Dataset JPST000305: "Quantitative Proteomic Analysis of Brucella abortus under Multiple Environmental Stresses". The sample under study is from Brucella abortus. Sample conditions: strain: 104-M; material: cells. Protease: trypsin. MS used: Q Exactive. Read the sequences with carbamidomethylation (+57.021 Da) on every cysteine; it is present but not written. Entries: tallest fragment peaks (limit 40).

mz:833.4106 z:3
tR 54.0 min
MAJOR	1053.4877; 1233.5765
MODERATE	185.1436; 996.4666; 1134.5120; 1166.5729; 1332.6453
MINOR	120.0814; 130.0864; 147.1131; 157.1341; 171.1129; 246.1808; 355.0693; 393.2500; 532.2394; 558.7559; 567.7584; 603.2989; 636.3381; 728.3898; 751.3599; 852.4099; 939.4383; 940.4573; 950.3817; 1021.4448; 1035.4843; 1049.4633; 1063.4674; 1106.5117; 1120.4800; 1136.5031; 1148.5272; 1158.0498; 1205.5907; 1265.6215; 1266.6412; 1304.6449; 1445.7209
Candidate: LASEFEDRDAVVLGGSTDNEFVK, probability 0.99
PTMs: none; Chemical formula: C108H168N28O40; Theoretical neutral mass: 2497.1973 Da; Precursor error: +5.1 ppm; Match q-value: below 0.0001; Precursor neutral mass: 2497.210 Da
Peak labels:
147.1131: y(1)
246.1808: y(2)
393.2500: y(3)
636.3381: y(5)
751.3599: y(6)
852.4099: y(7)
939.4383: y(8)
996.4666: y(9)
1053.4877: y(10)
1166.5729: y(11)
1063.4674: b(9)
532.2394: b(9)(2+)
1134.5120: b(10)
567.7584: b(10)(2+)
1233.5765: b(11)
1332.6453: b(12)
1445.7209: b(13)
130.0864: y(1)-17
1035.4843: y(10)-18
558.7559: b(10)-18(2+)
157.1341: a(2)
1106.5117: a(10)
1304.6449: a(12)
171.1129: int. AV
120.0814: Imm-F